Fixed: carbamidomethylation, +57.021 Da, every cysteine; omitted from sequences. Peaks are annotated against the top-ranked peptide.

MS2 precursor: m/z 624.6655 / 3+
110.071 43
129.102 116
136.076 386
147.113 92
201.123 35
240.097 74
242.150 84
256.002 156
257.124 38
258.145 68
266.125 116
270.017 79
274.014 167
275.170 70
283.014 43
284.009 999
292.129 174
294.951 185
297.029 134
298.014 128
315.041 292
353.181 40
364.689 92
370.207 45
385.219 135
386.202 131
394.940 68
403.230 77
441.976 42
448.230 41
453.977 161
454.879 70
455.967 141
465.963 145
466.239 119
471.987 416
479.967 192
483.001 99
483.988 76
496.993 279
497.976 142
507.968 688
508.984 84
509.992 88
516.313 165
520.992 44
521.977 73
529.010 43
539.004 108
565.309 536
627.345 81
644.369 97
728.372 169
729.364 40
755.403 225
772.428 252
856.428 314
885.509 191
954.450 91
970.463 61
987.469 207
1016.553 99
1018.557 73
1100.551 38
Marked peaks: 147.113 -> y(1) +K | 275.170 -> y(2) +Q | 403.230 -> y(3) +Q | 516.313 -> y(4) +I | 644.369 -> y(5) +Q | 772.428 -> y(6) +Q | 885.509 -> y(7) +I | 1016.553 -> y(8) +M | 266.125 -> b(2) +HQ | 466.239 -> b(4) +TV | 565.309 -> b(5) +V | 728.372 -> b(6) +Y | 364.689 -> b(6)²⁺ | 856.428 -> b(7) +Q | 987.469 -> b(8) +M | 1100.551 -> b(9) +I | 129.102 -> y(1)-H2O | 258.145 -> y(2)-NH3 | 385.219 -> y(3)-H2O | 386.202 -> y(3)-NH3 | 627.345 -> y(5)-NH3 | 755.403 -> y(6)-NH3 | 448.230 -> b(4)-H2O | 370.207 -> internal-IQQ | 110.071 -> immonium H | 136.076 -> immonium Y
Shortlist:
* HQTVVYQMIQQIQQK - 0.99
Calculated monoisotopic mass: 1870.9724 Da
Error: +1.2 ppm
Cleavages seen: 12 of 14
Protein: Protein AF-17 (MLLT6, P55198)
Taxon: Homo sapiens
Order not shown by the fragments: H1-Q2, T3-V4

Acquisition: The biological source of the sample is Homo sapiens. Note that fragmentation was by HCD.